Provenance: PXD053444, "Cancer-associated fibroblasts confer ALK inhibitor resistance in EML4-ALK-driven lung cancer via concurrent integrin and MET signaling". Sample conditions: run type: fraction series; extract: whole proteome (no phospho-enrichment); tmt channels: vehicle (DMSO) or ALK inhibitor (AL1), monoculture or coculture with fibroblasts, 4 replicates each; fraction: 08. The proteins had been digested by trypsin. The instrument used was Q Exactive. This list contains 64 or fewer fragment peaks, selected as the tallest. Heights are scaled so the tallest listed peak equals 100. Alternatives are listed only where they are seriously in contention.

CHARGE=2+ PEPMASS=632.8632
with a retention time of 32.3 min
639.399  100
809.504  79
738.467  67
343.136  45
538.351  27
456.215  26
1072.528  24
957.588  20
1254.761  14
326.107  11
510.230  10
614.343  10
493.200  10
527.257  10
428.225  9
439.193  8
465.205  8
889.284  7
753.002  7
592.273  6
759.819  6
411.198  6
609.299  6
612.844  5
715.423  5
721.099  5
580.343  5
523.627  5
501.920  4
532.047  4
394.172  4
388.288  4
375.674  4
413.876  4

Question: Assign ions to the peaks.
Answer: b3-NH3 326.107, b3 343.136, a4 428.225, b4-NH3 439.193, b4 456.215, b5-NH3 510.230, b5 527.257, y2 538.351, b6-NH3 609.299, y3 639.399, y4 738.467, y5 809.504

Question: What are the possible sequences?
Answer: NNNLAVTSK[TMTpro]
Certainty: 99%